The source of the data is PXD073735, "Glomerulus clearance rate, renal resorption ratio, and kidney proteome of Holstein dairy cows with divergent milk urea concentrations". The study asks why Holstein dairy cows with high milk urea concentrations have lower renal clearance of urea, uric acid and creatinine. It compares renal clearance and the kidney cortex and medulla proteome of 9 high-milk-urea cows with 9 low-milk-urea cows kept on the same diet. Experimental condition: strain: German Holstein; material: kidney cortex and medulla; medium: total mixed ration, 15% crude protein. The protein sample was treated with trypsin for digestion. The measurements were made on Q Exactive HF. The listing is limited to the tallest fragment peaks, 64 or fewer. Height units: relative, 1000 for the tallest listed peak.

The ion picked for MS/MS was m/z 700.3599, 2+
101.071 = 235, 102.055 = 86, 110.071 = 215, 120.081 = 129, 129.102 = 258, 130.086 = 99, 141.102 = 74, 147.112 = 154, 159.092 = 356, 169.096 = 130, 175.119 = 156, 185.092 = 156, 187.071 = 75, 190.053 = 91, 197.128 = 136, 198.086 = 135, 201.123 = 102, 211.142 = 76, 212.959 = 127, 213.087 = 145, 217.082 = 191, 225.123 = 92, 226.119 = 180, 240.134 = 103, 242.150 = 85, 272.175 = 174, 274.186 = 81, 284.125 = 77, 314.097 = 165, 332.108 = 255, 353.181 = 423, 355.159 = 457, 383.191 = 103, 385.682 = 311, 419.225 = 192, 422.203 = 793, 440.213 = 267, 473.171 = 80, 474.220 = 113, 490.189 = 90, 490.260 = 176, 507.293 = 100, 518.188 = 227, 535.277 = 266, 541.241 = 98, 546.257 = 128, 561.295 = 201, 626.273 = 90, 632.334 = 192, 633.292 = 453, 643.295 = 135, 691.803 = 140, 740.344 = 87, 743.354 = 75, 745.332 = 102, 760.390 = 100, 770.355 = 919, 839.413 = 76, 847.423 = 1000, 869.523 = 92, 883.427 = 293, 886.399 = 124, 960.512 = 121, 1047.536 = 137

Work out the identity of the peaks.
147.112: y1 +K; 419.225: y5; 490.260: y6 +A; 561.295: y7 +A; 632.334: y8 +A; 760.390: y9 +Q; 847.423: y10 +S; 960.512: y11 +I; 1047.536: y12 +S; 225.123: b2 +[Gln->pyro-Glu]-QL; 353.181: b3 +Q; 440.213: b4 +S; 839.413: b8; 129.102: y1-H2O; 130.086: y1-NH3; 201.123: y2-NH3; 422.203: b4-H2O; 197.128: a2; 101.071: Q immonium

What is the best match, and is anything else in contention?
[Gln->pyro-Glu]-QLQSISQAAASGGAK
ID confidence: 0.99

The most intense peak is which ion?
m/z 847.423 is y10: the last 10 residues (SQAAASGGAK), charge 1+.